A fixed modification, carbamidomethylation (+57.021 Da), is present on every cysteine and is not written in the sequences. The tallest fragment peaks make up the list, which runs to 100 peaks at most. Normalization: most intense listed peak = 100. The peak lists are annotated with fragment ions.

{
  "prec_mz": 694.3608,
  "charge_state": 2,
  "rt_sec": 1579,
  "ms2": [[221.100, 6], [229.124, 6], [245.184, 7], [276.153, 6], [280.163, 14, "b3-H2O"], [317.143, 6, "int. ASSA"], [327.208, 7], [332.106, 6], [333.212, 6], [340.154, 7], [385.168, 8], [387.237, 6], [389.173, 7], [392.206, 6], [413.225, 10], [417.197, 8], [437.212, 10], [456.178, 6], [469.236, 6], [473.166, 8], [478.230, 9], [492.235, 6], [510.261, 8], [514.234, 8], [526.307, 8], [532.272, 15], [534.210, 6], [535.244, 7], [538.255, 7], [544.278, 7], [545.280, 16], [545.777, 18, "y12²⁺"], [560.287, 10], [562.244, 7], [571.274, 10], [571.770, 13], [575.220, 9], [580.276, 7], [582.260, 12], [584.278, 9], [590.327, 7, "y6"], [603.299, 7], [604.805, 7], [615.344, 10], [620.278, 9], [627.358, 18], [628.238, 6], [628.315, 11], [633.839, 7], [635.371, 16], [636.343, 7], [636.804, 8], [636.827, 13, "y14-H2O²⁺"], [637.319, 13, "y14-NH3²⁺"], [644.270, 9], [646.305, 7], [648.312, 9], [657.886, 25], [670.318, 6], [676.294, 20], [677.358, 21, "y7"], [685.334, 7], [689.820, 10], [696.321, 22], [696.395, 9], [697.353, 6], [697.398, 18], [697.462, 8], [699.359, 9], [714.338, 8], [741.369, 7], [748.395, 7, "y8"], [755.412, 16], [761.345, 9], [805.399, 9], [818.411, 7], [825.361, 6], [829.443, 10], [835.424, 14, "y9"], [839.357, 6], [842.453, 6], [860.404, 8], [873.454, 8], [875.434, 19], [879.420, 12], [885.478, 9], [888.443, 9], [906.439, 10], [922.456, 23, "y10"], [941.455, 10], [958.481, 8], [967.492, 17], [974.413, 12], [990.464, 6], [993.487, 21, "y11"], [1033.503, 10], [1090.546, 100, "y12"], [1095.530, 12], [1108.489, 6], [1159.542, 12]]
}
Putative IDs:
1) PSLPASSASSATVGR, 99%
Modified residues: none
Molecular formula: C57H98N18O22
Mass error: -2.3 ppm
Matched intensity: 24%
Backbone bonds with an ion: 7 of 14

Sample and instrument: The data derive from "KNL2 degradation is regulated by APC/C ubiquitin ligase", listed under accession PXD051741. The sample under study is from Arabidopsis thaliana. Experimental condition: extract: IgG bead affinity purification, in-gel tryptic digest. The protein sample was treated with trypsin for digestion. Acquired on maXis.